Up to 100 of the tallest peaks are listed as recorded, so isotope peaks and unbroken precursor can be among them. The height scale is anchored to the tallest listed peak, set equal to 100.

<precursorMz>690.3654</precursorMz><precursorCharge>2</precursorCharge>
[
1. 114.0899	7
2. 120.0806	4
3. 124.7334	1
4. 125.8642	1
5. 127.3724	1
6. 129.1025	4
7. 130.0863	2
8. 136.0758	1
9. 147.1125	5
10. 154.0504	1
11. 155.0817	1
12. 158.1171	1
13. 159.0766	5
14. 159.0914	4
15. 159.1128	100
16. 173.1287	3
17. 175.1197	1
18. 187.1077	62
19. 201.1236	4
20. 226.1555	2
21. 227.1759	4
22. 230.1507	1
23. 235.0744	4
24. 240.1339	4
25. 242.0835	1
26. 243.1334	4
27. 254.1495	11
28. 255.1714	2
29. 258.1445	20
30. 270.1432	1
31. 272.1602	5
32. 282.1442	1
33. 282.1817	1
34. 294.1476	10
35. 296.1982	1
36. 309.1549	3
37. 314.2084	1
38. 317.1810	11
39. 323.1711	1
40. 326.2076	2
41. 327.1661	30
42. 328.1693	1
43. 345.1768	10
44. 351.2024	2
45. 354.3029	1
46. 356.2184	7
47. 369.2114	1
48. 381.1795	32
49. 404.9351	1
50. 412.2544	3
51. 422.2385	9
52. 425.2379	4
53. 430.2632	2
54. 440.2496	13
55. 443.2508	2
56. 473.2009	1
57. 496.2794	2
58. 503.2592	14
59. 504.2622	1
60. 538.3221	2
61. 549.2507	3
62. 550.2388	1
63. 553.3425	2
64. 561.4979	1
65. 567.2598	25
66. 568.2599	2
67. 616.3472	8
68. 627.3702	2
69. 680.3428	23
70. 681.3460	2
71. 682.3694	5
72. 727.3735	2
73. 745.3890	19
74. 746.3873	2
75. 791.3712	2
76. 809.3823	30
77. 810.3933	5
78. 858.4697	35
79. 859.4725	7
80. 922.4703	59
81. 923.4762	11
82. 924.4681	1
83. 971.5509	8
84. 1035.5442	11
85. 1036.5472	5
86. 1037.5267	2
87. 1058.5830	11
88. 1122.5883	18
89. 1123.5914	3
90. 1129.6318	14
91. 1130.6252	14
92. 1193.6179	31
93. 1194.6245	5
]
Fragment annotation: y1 at 147.11, y2 at 294.15, y3 at 381.18, y4 at 567.26, y5 at 680.34, y6 at 809.38, y7 at 922.47, y8 at 1035.54, y9 at 1122.59, y10 at 1193.62, b2 at 187.11, b3 at 258.14, b4 at 345.18, y1-H2O at 129.10, y1-NH3 at 130.09, y4-CH4SO at 503.26, y4-H2O at 549.25, y5-CH4SO at 616.35, y6-CH4SO at 745.39, y6-H2O at 791.37, y7-CH4SO at 858.47, y8-CH4SO at 971.55, y9-CH4SO at 1058.58, b3-H2O at 240.13, b4-H2O at 327.17, b5-H2O at 440.25, b7-H2O at 682.37, a2 at 159.11, a3 at 230.15, a4 at 317.18, AS internal at 159.08, SI-CO internal at 173.13, SI internal at 201.12, IL internal at 227.18, SM[Oxidation] internal at 235.07, LE internal at 243.13, ASI-H2O internal at 254.15, ASI internal at 272.16, SIL-H2O internal at 296.20, SIL internal at 314.21, ILE internal at 356.22, SILE internal at 443.25, W immonium at 159.09, b4-H2O 13C at 328.17, y4-CH4SO 13C at 504.26, y4 13C at 568.26, y5 13C at 681.35, y6-CH4SO 13C at 746.39, y7-CH4SO 13C at 859.47, y7 13C at 923.48, y8 13C at 1036.55, y9 13C at 1123.59, y10 13C at 1194.62
Interpretation: SVASILELWSM[Oxidation]K, probability 99%
Mods: oxidation on M11
Share of listed intensity explained: 87%
Cleavages seen: 10 of 11
Source protein: Dynein axonemal heavy chain 7 (Dhc36C, A0A6H2EJG3)
Residues: 271-282
Taxon: Drosophila melanogaster
Measured neutral mass: 1378.716 Da
Stretches of unproven order: S1-V2

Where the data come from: Species sampled: Drosophila melanogaster. Digestion enzyme: trypsin. The data come from Q Exactive.